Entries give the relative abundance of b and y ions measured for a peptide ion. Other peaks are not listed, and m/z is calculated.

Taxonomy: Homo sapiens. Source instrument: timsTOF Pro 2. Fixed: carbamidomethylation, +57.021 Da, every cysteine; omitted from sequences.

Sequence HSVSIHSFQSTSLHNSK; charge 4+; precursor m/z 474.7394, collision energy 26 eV
m/z 331.1745 (10000) b6++ / m/z 343.1850 (8354) y6++ / m/z 485.2467 (5508) y4 / m/z 512.2540 (570) b9++ / m/z 598.3307 (5063) y5 / m/z 618.3044 (9492) y11++ / m/z 873.4424 (2786) y8 / m/z 1671.8448 (570) y15

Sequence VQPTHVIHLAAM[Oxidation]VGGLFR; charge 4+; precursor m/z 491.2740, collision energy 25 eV
m/z 228.1343 (5742) b2 / m/z 456.7561 (7031) b8++ / m/z 492.2929 (10000) y4 / m/z 548.8167 (3225) b10++ / m/z 549.3143 (7095) y5 / m/z 563.2936 (2969) b5 / m/z 584.3353 (6841) b11++ / m/z 648.3828 (4902) y6 /
m/z 662.3621 (5806) b6 / m/z 700.3976 (7095) y13++ / m/z 795.4182 (3354) y7 / m/z 866.4553 (4646) y8 / m/z 937.4924 (2581) y9 / m/z 1025.5891 (4580) b9 / m/z 1167.6633 (4324) b11

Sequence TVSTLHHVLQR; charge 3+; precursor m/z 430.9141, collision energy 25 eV
m/z 326.6981 (4485) y5++ / m/z 395.2275 (5327) y6++ / m/z 416.2616 (2585) y3 / m/z 451.7696 (4268) y7++ / m/z 515.3300 (1714) y4 / m/z 545.8094 (10000) y9++ / m/z 652.3889 (3147) y5 / m/z 789.4478 (3208) y6 /
m/z 1003.5796 (3738) y8 / m/z 1090.6116 (1744) y9

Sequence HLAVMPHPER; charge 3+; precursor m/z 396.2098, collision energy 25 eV
m/z 251.1503 (2759) b2 / m/z 322.1874 (4827) b3 / m/z 401.2143 (10000) y3 / m/z 421.2558 (6001) b4 / m/z 538.2732 (4622) y4 / m/z 552.2963 (5449) b5 / m/z 635.3260 (6484) y5 / m/z 649.3490 (5933) b6 /
m/z 766.3665 (2000) y6 / m/z 865.4349 (5034) y7

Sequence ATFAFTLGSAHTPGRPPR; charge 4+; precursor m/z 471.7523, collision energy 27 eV
m/z 320.1605 (6313) b3 / m/z 369.2245 (6118) y3 / m/z 390.7274 (6909) y7++ / m/z 459.2568 (9014) y8++ / m/z 494.7754 (7305) y9++ / m/z 525.3256 (5132) y4 / m/z 538.2914 (8354) y10++ / m/z 566.8021 (10000) y11++ /
m/z 623.3442 (8027) y12++ / m/z 673.8680 (8486) y13++ / m/z 679.3998 (2236) y6 / m/z 747.4022 (8486) y14++ / m/z 782.9208 (4539) y15++

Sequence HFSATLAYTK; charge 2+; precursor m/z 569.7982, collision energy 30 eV
m/z 285.1346 (10000) b2 / m/z 372.1666 (8013) b3 / m/z 482.2609 (6543) y4 / m/z 595.3450 (6836) y5 / m/z 657.3355 (6763) b6 / m/z 728.3726 (6177) b7 / m/z 854.4618 (4043) y8 / m/z 891.4359 (2354) b8 /
m/z 1001.5302 (7280) y9

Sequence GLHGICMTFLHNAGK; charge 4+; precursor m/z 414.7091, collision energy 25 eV
m/z 389.2143 (9136) y4 / m/z 478.2773 (5186) b5 / m/z 526.2732 (10000) y5 / m/z 639.3573 (8765) y6 / m/z 887.4734 (9385) y8

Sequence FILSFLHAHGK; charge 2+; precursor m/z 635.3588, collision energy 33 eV
m/z 412.2303 (10000) y4 / m/z 662.3733 (3403) y6 / m/z 809.4417 (5317) y7 / m/z 896.4737 (3618) y8 / m/z 1009.5578 (5957) y9

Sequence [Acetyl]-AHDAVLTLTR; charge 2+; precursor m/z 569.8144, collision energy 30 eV
m/z 437.1779 (4639) b4 / m/z 490.2984 (1495) y4 / m/z 603.3824 (10000) y5 / m/z 702.4509 (8301) y6 / m/z 773.4880 (5669) y7 / m/z 888.5149 (5410) y8 / m/z 1025.5739 (3711) y9

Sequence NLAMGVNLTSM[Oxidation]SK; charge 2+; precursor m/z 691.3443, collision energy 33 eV
m/z 228.1343 (8784) b2 / m/z 299.1714 (811) b3 / m/z 430.2119 (7026) b4 / m/z 487.2333 (6958) b5 / m/z 569.2599 (4595) y5 / m/z 586.3018 (7026) b6 / m/z 682.3440 (4595) y6 / m/z 796.3869 (5674) y7 /
m/z 813.4287 (2365) b8 / m/z 895.4553 (3784) y8 / m/z 914.4764 (2433) b9 / m/z 952.4768 (10000) y9 / m/z 1083.5173 (6079) y10 / m/z 1154.5544 (5811) y11

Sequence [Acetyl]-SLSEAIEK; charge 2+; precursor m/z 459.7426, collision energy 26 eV
m/z 276.1554 (4546) y2 / m/z 389.2395 (629) y3 / m/z 460.2766 (7622) y4 / m/z 589.3192 (7480) y5 / m/z 676.3512 (10000) y6